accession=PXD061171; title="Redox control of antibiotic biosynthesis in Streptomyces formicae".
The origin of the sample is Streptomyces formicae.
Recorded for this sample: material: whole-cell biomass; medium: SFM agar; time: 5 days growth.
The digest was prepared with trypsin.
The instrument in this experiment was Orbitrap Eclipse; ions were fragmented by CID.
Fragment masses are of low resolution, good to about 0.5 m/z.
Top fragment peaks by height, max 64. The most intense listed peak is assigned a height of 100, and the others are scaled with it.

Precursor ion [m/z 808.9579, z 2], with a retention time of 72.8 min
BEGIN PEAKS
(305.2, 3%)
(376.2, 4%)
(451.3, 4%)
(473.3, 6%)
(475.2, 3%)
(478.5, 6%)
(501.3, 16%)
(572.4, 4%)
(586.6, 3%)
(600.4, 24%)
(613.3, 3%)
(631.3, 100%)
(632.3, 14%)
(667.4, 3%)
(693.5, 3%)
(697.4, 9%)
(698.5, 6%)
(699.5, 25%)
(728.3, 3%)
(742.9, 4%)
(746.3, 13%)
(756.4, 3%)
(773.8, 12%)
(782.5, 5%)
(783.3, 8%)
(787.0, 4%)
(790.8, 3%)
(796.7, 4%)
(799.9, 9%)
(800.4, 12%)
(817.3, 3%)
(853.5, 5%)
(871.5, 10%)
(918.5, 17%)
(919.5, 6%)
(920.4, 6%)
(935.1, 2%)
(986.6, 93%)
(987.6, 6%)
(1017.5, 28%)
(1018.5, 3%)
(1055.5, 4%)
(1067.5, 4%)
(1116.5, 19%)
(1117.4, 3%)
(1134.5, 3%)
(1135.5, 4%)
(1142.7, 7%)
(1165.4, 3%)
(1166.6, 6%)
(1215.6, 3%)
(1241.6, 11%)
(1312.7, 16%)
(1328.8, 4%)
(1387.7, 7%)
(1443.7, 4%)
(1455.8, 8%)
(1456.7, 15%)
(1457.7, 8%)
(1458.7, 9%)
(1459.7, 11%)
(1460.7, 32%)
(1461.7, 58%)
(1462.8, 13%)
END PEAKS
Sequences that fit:
- [TMTpro]-PVVVTADGVWGGR: 0.99
Molecular formula: C67[13C]7H118N18[15N]2O20
Error: +0.4 ppm
Intensity explained: 57%
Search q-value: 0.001
Protein: Probable subtilase-type protease inhibitor (sti, A0A291Q0S2)
Position in protein: 108-120
Protein's organism: Streptomyces formicae
Precursor neutral mass: 1615.901 Da
Order not fixed by the main ion series: T5-A6, G8-V9, G11-R13
Ion assignments: 473.3 = a2; 475.2 = y4; 501.3 = b2; 572.4 = a3; 600.4 = b3; 613.3 = y6-H2O; 631.3 = y6; 632.3 = y6 isotope; 699.5 = b4; 728.3 = y7-H2O; 746.3 = y7; 782.5 = b5-H2O; 799.9 = prec-H2O++; 853.5 = b6-H2O; 871.5 = b6; 918.5 = y9; 919.5 = y9 isotope; 986.6 = b7; 987.6 = b7 isotope; 1017.5 = y10; 1018.5 = y10 isotope; 1116.5 = y11; 1117.4 = y11 isotope; 1142.7 = b9; 1215.6 = y12; 1328.8 = b10